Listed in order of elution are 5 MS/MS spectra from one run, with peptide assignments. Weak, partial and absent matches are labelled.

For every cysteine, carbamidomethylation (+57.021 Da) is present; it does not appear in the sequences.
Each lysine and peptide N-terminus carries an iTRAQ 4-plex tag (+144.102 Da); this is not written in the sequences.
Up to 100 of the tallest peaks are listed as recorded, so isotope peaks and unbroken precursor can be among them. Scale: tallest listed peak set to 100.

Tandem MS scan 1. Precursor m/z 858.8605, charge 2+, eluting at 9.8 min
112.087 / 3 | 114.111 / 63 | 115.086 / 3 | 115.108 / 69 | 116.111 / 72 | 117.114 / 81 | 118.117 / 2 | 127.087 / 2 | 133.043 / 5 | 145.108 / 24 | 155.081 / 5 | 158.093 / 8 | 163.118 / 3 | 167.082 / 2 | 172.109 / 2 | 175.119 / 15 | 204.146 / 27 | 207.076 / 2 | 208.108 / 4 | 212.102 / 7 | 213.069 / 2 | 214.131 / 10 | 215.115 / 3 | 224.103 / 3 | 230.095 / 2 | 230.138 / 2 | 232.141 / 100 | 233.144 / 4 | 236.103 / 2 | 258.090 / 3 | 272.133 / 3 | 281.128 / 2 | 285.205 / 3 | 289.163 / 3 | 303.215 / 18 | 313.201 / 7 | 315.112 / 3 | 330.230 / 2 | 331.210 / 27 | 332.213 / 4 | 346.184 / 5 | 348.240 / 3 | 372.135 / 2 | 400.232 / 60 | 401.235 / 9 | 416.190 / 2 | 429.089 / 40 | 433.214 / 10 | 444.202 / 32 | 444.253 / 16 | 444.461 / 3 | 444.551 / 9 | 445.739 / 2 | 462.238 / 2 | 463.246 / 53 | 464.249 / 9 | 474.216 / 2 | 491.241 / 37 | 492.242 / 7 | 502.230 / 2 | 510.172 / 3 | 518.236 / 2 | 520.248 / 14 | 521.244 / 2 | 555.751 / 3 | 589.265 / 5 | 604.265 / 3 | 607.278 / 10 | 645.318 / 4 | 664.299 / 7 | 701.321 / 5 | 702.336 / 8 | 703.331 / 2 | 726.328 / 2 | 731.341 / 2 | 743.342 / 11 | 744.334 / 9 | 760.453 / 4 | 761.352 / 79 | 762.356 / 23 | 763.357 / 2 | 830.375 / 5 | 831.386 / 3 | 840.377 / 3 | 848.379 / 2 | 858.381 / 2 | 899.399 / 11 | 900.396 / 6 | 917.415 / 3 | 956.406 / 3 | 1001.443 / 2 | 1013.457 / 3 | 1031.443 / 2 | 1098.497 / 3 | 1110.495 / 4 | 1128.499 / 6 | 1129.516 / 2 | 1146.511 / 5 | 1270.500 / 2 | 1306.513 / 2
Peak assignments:
y1+ +R 175.119
y3+ +GG 289.163
y4+ +G 346.184
y5+ +S 433.214
y6+ +S 520.248
y7+ +S 607.278
y8+ +G 664.299
y9+ +P 761.352
b1+ +S 232.141
b2+ +V 331.210
b3+ +C 491.241
b5+ +PG 645.318
b6+ +G 702.336
y1-NH3+ 158.093
y2-H2O+ 214.131
y2-NH3+ 215.115
y3-NH3+ 272.133
y5-NH3+ 416.190
y6-H2O+ 502.230
y7-H2O+ 589.265
y9-H2O+ 743.342
y9-NH3+ 744.334
y10-H3PO4+ 830.375
y11-H3PO4+ 917.415
y13-H3PO4+ 1031.443
y14-H3PO4+ 1128.499
b2-H2O+ 313.201
a1+ 204.146
a2+ 303.215
a3+ 463.246
int. PG-CO 127.087
int. PG 155.081
int. PGG 212.102
int. CP-CO 230.095
int. CP 258.090
int. CPG 315.112
int. CPGG 372.135
imm. R-NH3 112.087
imm. C(cam) 133.043
whole tag 145.108
reporter 114.111
reporter 115.108
reporter 116.111
reporter 117.114
reporter 13C 118.117
b1+ 13C 233.144
b2+ 13C 332.213
a3+ 13C 464.249
b3+ 13C 492.242
y6+ 13C 521.244
b6+ 13C 703.331
y9+ 13C 762.356
y9+ 13C2 763.357
y10-H3PO4+ 13C 831.386
y14-H3PO4+ 13C 1129.516
First choice: SVCPGGSS(ph)PGSSSGGGR
How sure: low
Also possible: SVCPGGS(ph)SPGSSSGGGR (low)
The site of the modification is ambiguous.
Protein match: Ankyrin repeat domain-containing protein SOWAHC (SOWAHC, Q53LP3)
Location: 219-235

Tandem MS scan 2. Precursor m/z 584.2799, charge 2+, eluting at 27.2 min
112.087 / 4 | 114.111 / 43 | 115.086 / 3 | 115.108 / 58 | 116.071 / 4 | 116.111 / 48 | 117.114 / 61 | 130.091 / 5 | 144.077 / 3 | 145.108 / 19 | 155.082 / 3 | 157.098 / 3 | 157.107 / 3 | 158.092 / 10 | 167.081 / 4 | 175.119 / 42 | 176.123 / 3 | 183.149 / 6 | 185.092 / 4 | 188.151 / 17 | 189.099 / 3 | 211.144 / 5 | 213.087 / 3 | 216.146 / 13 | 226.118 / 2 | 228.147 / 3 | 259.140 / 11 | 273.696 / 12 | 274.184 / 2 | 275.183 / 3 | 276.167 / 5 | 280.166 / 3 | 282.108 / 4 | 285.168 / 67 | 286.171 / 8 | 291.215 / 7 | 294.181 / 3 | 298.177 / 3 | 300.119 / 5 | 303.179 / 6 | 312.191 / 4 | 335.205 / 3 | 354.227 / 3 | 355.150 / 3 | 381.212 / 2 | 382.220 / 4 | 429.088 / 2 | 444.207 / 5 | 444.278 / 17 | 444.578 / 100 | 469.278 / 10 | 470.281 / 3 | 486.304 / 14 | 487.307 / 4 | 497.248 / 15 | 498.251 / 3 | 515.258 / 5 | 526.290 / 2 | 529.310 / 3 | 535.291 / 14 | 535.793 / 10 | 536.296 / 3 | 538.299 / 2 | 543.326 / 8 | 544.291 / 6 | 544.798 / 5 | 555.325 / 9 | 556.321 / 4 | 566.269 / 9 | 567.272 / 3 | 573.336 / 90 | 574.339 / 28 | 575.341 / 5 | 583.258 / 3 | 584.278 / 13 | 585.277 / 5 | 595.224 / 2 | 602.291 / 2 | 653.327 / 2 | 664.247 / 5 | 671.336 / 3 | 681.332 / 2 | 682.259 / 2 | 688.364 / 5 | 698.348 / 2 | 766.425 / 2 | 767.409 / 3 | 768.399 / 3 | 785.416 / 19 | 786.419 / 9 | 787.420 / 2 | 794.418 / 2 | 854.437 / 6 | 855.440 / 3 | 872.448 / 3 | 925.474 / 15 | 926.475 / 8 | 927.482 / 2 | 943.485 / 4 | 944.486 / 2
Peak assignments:
y1+ +R 175.119
y2+ +T 276.167
y4+ +PL 486.304
y5+ +S 573.336
y6+ +D 688.364
y7+ +P 785.416
b1+ +A 216.146
b4+ +S(ph)PD 595.224
b5+ +S 682.259
y1-H2O+ 157.107
y1-NH3+ 158.092
y2-NH3+ 259.140
y4-NH3+ 469.278
y5-H2O+ 555.325
y6-NH3+ 671.336
y7-H2O+ 767.409
y8-H3PO4+ 854.437
b2-H3PO4+ 285.168
b3-H3PO4+ 382.220
b4-H3PO4+ 497.248
b5-H2O+ 664.247
b6-H3PO4+ 681.332
b7-H3PO4+ 794.418
a1+ 188.151
a2+ 355.150
prec-H3PO4++ 535.291
prec++ 584.278
int. SP-CO 157.098
int. SP-H2O 167.081
int. PL-CO 183.149
int. SP 185.092
int. PL 211.144
int. PD 213.087
int. SPL-H2O 280.166
int. PDS-H2O 282.108
int. PLT-H2O 294.181
int. SPL 298.177
int. PDS 300.119
int. PLT 312.191
imm. R-NH3 112.087
whole tag 145.108
reporter 114.111
reporter 115.108
reporter 116.111
reporter 117.114
y1+ 13C 176.123
b2-H3PO4+ 13C 286.171
y4-NH3+ 13C 470.281
y4+ 13C 487.307
b4-H3PO4+ 13C 498.251
prec-H3PO4++ 13C 535.793
prec-H3PO4++ 13C2 536.296
y5-H2O+ 13C 556.321
y5+ 13C 574.339
y5+ 13C2 575.341
y7+ 13C 786.419
y7+ 13C2 787.420
y8-H3PO4+ 13C 855.440
First choice: AS(ph)PDSPLTR
How sure: very high
Modifications: phosphorylation on S2
Bonds covered: 7 of 8
Protein match: Axin-2 (AXIN2, Q9Y2T1)
Location: 69-77
Order not fixed by the main ion series: P6-L7

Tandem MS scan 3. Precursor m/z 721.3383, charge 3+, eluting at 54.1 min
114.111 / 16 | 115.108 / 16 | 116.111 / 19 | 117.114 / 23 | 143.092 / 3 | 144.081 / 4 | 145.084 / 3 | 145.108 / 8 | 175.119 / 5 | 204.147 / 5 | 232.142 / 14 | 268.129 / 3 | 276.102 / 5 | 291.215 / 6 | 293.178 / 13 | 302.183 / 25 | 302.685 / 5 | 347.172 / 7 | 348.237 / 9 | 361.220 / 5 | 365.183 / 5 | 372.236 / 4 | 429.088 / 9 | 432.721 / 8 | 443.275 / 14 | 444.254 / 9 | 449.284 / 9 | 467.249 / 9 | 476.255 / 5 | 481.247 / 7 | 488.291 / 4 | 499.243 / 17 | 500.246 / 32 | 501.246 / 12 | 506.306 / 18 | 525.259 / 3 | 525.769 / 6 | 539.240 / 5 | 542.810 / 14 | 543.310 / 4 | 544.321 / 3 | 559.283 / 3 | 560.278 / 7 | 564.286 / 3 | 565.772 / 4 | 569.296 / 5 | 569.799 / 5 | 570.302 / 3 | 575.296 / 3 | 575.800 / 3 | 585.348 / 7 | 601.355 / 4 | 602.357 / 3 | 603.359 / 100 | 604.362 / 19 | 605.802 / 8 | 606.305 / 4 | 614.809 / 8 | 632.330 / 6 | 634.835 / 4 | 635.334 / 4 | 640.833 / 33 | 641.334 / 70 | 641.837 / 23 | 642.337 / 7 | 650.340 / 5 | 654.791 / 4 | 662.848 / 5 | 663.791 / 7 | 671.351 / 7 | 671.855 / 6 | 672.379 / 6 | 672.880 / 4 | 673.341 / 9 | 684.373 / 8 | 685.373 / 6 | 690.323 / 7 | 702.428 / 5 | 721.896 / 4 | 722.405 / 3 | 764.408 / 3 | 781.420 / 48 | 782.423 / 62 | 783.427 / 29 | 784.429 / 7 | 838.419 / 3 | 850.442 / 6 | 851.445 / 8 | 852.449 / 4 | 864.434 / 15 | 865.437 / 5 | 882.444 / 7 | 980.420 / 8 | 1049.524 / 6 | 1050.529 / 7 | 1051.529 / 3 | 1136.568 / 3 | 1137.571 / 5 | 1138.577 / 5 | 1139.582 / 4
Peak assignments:
y1+ +K 291.215
y2+ +G 348.237
y3+ +T 449.284
y4+ +G 506.306
y5+ +P 603.359
y5++ 302.183
y6+ +V 702.428
y10++ 542.810
b2+ +NL 372.236
b3+ +A 443.275
b4+ +T 544.321
y4-H2O+ 488.291
y5-H2O+ 585.348
y5-H2O++ 293.178
b8-H3PO4+ 980.420
whole tag 145.108
reporter 114.111
reporter 115.108
reporter 116.111
reporter 117.114
y5++ 13C 302.685
y10++ 13C 543.310
y5+ 13C 604.362
First choice: NLATS(ph)ADT(ph)PPSTVPGTGK
How sure: high
Also possible: NLAT(ph)SADT(ph)PPSTVPGTGK (very low)
The site of the modification is ambiguous.
Modifications: phosphorylation on S5 and phosphorylation on T8
Bonds covered: 10 of 17
Protein match: Serine/threonine-protein kinase SMG1 (SMG1, Q96Q15)
Location: 3566-3583
Order not fixed by the main ion series: N1-L2, S5-T8, P9-T12

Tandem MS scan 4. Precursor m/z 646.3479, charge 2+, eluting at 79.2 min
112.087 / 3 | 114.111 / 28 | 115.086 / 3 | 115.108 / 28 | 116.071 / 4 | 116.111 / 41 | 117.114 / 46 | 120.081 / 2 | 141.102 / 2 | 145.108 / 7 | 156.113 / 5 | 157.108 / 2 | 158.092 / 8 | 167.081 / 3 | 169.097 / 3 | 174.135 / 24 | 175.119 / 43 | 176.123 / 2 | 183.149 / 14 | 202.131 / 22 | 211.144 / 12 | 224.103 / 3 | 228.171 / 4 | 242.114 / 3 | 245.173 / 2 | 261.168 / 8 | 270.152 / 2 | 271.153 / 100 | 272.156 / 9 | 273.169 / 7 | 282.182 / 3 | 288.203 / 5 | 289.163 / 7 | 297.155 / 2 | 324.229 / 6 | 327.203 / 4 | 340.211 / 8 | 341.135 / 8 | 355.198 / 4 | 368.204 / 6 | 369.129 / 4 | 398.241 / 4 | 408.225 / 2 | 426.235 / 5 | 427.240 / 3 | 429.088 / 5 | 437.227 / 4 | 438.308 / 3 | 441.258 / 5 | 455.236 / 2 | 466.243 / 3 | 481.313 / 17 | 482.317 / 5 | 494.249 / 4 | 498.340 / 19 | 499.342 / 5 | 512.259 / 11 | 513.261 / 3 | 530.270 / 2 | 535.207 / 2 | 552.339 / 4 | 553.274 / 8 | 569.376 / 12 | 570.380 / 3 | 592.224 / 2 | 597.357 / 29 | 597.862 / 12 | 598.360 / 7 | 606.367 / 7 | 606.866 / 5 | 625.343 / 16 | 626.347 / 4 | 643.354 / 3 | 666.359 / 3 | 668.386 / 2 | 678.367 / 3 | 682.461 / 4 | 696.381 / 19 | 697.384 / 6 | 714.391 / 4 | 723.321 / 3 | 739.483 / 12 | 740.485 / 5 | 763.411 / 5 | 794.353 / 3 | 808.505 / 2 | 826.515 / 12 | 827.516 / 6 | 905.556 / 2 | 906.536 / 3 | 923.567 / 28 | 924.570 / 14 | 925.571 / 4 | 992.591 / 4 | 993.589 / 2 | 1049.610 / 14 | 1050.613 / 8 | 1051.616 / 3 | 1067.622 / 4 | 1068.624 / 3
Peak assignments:
y1+ +R 175.119
y2+ +L 288.203
y4+ +PI 498.340
y5+ +A 569.376
y6+ +L 682.461
y7+ +G 739.483
y8+ +S 826.515
y9+ +P 923.567
b1+ +G 202.131
b2+ +S(ph) 369.129
b6+ 723.321
b7+ +A 794.353
y1-H2O+ 157.108
y1-NH3+ 158.092
y4-NH3+ 481.313
y8-H2O+ 808.505
y9-H2O+ 905.556
y10-H3PO4+ 992.591
b2-H3PO4+ 271.153
b3-H3PO4+ 368.204
b4-H3PO4+ 455.236
b4-H2O+ 535.207
b5-H3PO4+ 512.259
b5-H2O+ 592.224
b6-H3PO4+ 625.343
b7-H3PO4+ 696.381
a1+ 174.135
a2+ 341.135
prec-H3PO4++ 597.357
int. AP-CO 141.102
int. AP 169.097
int. PI-CO 183.149
int. PI 211.144
int. PSG-H2O 224.103
int. PSG 242.114
int. LAP 282.182
int. PIL 324.229
int. PSGL 355.198
int. PSGLA 426.235
imm. R-NH3 112.087
whole tag 145.108
reporter 114.111
reporter 115.108
reporter 116.111
reporter 117.114
y1+ 13C 176.123
b2-H3PO4+ 13C 272.156
y4-NH3+ 13C 482.317
y4+ 13C 499.342
b5-H3PO4+ 13C 513.261
y5+ 13C 570.380
prec-H3PO4++ 13C 597.862
prec-H3PO4++ 13C2 598.360
b6-H3PO4+ 13C 626.347
b7-H3PO4+ 13C 697.384
y7+ 13C 740.485
y8+ 13C 827.516
y9+ 13C 924.570
y9+ 13C2 925.571
y10-H3PO4+ 13C 993.589
First choice: GS(ph)PSGLAPILR
How sure: very high
Modifications: phosphorylation on S2
Bonds covered: 9 of 10
Protein match: Anion exchange protein 3 (SLC4A3, P48751)
Location: 296-306
Order not fixed by the main ion series: P8-I9

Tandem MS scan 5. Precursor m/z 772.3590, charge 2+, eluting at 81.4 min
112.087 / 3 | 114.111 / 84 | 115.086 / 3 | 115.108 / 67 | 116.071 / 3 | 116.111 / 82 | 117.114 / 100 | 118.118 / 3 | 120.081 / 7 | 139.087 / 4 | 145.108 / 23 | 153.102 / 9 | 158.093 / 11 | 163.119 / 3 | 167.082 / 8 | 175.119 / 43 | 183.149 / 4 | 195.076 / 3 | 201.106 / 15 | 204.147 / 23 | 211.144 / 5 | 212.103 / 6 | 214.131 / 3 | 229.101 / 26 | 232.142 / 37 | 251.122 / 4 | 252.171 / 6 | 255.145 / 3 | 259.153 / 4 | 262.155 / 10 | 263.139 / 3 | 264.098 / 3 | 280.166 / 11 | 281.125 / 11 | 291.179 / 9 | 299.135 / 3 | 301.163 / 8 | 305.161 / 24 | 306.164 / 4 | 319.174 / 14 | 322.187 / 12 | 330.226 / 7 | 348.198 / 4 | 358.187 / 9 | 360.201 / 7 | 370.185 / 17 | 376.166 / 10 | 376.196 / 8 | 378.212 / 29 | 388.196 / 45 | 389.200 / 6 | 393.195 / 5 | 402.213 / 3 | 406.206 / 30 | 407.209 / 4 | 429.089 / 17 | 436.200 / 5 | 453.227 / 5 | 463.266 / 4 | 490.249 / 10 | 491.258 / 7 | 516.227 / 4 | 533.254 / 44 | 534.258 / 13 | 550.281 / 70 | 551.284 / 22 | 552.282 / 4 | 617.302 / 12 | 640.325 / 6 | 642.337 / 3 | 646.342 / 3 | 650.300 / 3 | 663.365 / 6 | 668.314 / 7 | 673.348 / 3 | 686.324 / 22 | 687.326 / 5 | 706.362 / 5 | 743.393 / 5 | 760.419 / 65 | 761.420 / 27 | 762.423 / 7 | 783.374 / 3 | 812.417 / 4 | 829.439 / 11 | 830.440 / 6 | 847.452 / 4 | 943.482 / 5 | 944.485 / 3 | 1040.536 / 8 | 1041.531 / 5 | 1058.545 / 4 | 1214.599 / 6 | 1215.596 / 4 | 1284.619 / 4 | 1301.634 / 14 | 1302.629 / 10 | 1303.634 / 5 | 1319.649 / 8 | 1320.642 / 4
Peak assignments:
y1+ +R 175.119
y2+ +F 322.187
y3+ +M 453.227
y4+ +P 550.281
y5+ +L 663.365
y6+ +P 760.419
b1+ +S 232.142
b2+ +S 319.174
b3+ +S 406.206
b5+ +PN 617.302
y1-NH3+ 158.093
y2-NH3+ 305.161
y3-NH3+ 436.200
y4-NH3+ 533.254
y5-NH3+ 646.342
y6-NH3+ 743.393
y7-H3PO4+ 829.439
y8-H3PO4+ 943.482
y9-H3PO4+ 1040.536
y11-H3PO4+ 1214.599
b2-H2O+ 301.163
b3-H2O+ 388.196
b6-H3PO4+ 686.324
b7-H3PO4+ 783.374
a1+ 204.147
a2+ 291.179
a3+ 378.212
int. PL-CO 183.149
int. PM-CO 201.106
int. PL 211.144
int. PN 212.103
int. PM 229.101
int. SPN-H2O 281.125
int. SPN 299.135
int. PMF 376.166
imm. R-NH3 112.087
imm. F 120.081
whole tag 145.108
reporter 114.111
reporter 115.108
reporter 116.111
reporter 117.114
reporter 13C 118.118
y2-NH3+ 13C 306.164
b3-H2O+ 13C 389.200
b3+ 13C 407.209
y4-NH3+ 13C 534.258
y4+ 13C 551.284
y4+ 13C2 552.282
b6-H3PO4+ 13C 687.326
y6+ 13C 761.420
y6+ 13C2 762.423
y7-H3PO4+ 13C 830.440
y8-H3PO4+ 13C 944.485
y9-H3PO4+ 13C 1041.531
y11-H3PO4+ 13C 1215.596
First choice: SSSPNS(ph)PLPMFR
How sure: very high
Modifications: phosphorylation on S6
Bonds covered: 10 of 11
Protein match: C-myc promoter-binding protein (DENND4A, Q7Z401)
Location: 726-737
Order not fixed by the main ion series: P4-N5

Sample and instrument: Biological source: Homo sapiens. Recorded for this sample: strain: HCT116; material: cells; extract: IMAC phosphopeptide enrichment; itraq mix: metastatic clone (116, 117) and non-metastatic parent clone (114, 115). Protease used: trypsin. Instrument for these spectra: LTQ Orbitrap Velos.